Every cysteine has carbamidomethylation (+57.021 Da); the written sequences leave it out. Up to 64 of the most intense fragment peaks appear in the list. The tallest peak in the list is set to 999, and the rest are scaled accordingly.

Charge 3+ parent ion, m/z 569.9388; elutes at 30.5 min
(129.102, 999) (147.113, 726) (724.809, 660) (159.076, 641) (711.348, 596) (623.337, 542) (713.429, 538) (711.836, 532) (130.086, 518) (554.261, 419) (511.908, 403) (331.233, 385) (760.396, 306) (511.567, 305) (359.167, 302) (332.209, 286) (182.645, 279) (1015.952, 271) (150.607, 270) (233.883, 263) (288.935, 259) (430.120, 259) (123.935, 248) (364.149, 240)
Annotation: 129.102 [y1-H2O]; 130.086 [y1-NH3]; 147.113 [y1]; 159.076 [b2]; 331.233 [y3]; 364.149 [int. YEA]; 554.261 [y9^2]; 623.337 [y5]; 711.348 [y12^2]; 724.809 [b13^2]; 760.396 [y6]
Proposed peptides:
* TGQGKEMSEHYEALK - 99%
Modifications: none | Formula: C72H114N20O26S | Precursor mass error: +0.7 ppm | Bond coverage: 8 of 14 | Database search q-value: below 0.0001 | From protein: Rieske [2Fe-2S] oxygenase (BATR1942_02845, A0ABM5LUR7) | Protein positions: 302-316 | Organism: Bacillus atrophaeus | Stretches of unproven order: T1-G2, G4-E6, M7-E9, Y11-E12

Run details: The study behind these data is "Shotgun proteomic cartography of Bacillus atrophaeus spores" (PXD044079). The origin of the sample is Bacillus atrophaeus ATCC 9372. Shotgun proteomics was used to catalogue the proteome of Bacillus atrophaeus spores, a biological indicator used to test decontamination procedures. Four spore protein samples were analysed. Spore proteins briefly migrated on SDS-PAGE, excised as a single band, trypsin digested, and analysed by LC-MS/MS on a Q Exactive HF. Conditions of this sample: strain: ATCC 9372; material: spores; extract: SDS-PAGE single band, trypsin digest. Cleaved with trypsin. The instrument was Q Exactive HF.